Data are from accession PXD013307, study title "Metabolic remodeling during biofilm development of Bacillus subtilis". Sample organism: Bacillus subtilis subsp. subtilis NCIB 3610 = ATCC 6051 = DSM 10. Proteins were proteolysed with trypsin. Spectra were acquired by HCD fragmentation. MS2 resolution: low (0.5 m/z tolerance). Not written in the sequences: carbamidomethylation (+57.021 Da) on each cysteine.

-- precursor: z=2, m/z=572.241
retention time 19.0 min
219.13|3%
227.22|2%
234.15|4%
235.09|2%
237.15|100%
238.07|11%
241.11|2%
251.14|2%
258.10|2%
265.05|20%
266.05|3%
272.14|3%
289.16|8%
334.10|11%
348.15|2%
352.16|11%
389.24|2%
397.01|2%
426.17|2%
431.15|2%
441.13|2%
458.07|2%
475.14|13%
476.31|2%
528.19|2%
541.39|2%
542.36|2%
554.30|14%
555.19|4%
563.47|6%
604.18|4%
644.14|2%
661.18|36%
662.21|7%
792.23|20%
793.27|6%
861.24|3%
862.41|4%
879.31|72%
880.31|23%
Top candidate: TYSMGEGENR, 99%
Explained intensity: 82%
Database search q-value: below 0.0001
Observed mass: 1142.467 Da
Residues the ladder does not order: T1-Y2, G7-E8, N9-R10
Marked peaks: a2 at 237.15; b2 at 265.05; y2-NH3 at 272.14; y2 at 289.16; b3-H2O at 334.10; b3 at 352.16; y4 at 475.14; y4 isotope at 476.31; y5 at 604.18; y6 at 661.18; y6 isotope at 662.21; y7 at 792.23; y7 isotope at 793.27; y8-H2O at 861.24; y8-NH3 at 862.41; y8 at 879.31; y8 isotope at 880.31